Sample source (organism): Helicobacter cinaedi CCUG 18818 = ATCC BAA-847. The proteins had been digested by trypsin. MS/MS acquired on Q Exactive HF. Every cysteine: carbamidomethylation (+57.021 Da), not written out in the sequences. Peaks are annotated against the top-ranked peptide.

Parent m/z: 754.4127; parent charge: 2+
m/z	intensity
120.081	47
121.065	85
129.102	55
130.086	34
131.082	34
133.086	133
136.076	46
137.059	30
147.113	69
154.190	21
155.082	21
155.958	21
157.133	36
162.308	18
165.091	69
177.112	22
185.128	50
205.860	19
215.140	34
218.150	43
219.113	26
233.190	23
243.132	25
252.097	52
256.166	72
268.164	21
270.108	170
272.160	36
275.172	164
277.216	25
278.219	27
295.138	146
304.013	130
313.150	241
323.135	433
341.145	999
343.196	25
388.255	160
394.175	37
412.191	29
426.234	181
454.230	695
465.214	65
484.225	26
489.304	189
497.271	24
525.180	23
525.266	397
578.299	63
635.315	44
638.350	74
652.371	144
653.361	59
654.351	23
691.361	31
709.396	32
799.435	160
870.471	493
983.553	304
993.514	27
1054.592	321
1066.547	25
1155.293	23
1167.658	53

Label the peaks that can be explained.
[(120.08, "immonium F"), (129.10, "y1-H2O"), (130.09, "y1-NH3"), (136.08, "immonium Y"), (147.11, "y1"), (155.08, "a2"), (157.13, "int. AL-CO"), (185.13, "int. AL"), (215.14, "int. TL"), (218.15, "y2"), (219.11, "int. AF"), (252.10, "b3-H2O"), (256.17, "int. ALA"), (270.11, "b3"), (272.16, "int. SAL"), (275.17, "y3"), (313.15, "a4"), (323.14, "b4-H2O"), (341.15, "b4"), (343.20, "int. ASAL"), (388.26, "y4"), (426.23, "a5"), (454.23, "b5"), (489.30, "y5"), (497.27, "a6"), (525.27, "b6"), (638.35, "b7"), (652.37, "y6"), (799.44, "y7"), (870.47, "y8"), (983.55, "y9"), (1054.59, "y10")]

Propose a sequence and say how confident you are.
[-17.0265]-QASALAIAFYTLGAK (very high, 99%)

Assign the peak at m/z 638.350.
The signal at m/z 638.350 is annotated b7: the first 7 residues (QASALAI), charge 1+.

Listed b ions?
b3, b4, b5, b6 and b7.

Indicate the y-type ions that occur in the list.
y1, y2, y3, y4, y5, y6, y7, y8, y9 and y10.